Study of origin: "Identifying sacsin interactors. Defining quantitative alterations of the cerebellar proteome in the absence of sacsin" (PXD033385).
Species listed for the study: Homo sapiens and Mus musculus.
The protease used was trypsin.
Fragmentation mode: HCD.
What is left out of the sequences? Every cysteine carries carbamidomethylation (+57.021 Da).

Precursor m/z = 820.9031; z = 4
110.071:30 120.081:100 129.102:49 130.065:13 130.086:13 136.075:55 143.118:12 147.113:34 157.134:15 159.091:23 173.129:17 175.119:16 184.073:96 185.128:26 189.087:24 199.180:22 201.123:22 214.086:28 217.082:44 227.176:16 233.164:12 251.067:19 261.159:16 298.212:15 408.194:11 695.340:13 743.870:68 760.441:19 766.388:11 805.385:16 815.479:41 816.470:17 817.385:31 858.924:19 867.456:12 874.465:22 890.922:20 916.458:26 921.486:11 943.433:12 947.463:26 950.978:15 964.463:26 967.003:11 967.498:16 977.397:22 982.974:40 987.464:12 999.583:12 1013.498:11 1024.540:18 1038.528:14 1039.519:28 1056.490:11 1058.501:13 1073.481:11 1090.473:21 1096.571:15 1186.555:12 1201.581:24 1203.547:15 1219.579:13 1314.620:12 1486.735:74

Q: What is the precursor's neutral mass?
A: 3279.583 Da, where the mass equals 4 times (m/z − 1.00728).

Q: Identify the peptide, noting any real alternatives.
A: SELSGNMEELILALFM[Oxidation]PSTYYDAWSLRK (very high, 99%)

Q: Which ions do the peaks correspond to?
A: imm. F 120.081; y1-H2O 129.102; y1-NH3 130.086; imm. Y 136.075; y1 147.113; LA-CO internal 157.134; imm. W 159.091; LS-CO internal 173.129; LA internal 185.128; a2 189.087; LI-CO internal 199.180; LS internal 201.123; b2 217.082; LI internal 227.176; LF-CO internal 233.164; LF internal 261.159; ILA internal 298.212; LFM[Oxidation] internal 408.194; y11^2 695.340; y12^2 743.870; y6 760.441; y13^2 817.385; y14-CH4SO^2 858.924; y14^2 890.922; y15^2 947.463; y16-CH4SO^2 950.978; b9 977.397; y16^2 982.974; y8 1038.528; y17^2 1039.519; b10 1090.473; y9 1201.581; b11 1203.547; y12 1486.735

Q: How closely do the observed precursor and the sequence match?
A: The calculated m/z equals 820.9031; accordingly, the error equals 0.0 ppm.